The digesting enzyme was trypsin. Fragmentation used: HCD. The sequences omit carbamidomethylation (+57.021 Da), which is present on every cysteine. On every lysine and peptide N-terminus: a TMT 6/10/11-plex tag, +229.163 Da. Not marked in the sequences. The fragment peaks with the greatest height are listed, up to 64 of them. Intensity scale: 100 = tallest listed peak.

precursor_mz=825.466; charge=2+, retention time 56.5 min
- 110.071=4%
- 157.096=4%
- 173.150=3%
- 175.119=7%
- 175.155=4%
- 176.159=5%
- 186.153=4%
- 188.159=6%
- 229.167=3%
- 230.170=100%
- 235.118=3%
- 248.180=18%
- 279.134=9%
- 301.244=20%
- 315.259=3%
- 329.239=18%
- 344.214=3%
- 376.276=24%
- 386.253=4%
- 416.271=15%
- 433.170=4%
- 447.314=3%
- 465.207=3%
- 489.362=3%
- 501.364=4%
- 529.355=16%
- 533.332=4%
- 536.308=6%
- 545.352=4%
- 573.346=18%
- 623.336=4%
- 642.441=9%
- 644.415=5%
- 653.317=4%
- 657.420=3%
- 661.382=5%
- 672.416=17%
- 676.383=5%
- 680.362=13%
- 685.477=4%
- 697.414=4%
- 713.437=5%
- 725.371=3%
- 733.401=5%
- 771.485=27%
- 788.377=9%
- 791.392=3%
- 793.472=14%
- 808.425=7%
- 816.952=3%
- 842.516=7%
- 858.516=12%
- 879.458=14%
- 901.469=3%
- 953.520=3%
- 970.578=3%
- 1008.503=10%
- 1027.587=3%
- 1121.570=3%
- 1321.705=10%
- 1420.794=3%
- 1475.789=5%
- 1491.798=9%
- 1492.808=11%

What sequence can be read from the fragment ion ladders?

The precursor m/z of 825.466 at charge 2+ translates to a neutral mass of 1648.917 Da.

y series, read from the C-terminus, starting from water plus a proton (19.018):
y1 376.276: +357.258 = K(+229.16)
y2 536.308: +160.032 = C(+57.02)
y3 623.336: +87.028 = S
y4 680.362: +57.026 = G
y5 808.425: +128.063 = Q
y6 879.458: +71.033 = A
y7 1008.503: +129.045 = E
y8 1121.570: +113.067 = L/I
y10 1321.705: +200.135 = perhaps L/I + S, or T + V (order unknown)
From: last y ion; to: whole peptide (MH+); difference: 328.22 = V with the terminal +229.16

b series from the N-terminal end, starting value H+ (1.007):
b1 329.239: +328.232 = V with the terminal +229.16
b2 416.271: +87.032 = S
b3 529.355: +113.084 = L/I
b4 642.441: +113.086 = L/I
b5 771.485: +129.044 = E
b6 842.516: +71.031 = A
b7 970.578: +128.062 = Q
b8 1027.587: +57.009 = G
Subtract the last b ion from the whole peptide (MH+, less water): 604.33 = a gap, not read here

The peptide VSLLEAQGSCK is the match, with a theoretical mass of 1648.922 Da. Caveat: nothing in these steps tells L from I.

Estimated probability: 99%
Matched peaks: 376.276 -> y1+; 536.308 -> y2+; 623.336 -> y3+; 680.362 -> y4+; 808.425 -> y5+; 879.458 -> y6+; 1008.503 -> y7+; 1121.570 -> y8+; 1321.705 -> y10+; 329.239 -> b1+; 416.271 -> b2+; 529.355 -> b3+; 642.441 -> b4+; 771.485 -> b5+; 842.516 -> b6+; 970.578 -> b7+; 1027.587 -> b8+; 791.392 -> y5-NH3+; 301.244 -> a1+; 501.364 -> a3+; 816.952 -> precursor-NH3++; 230.170 -> whole tag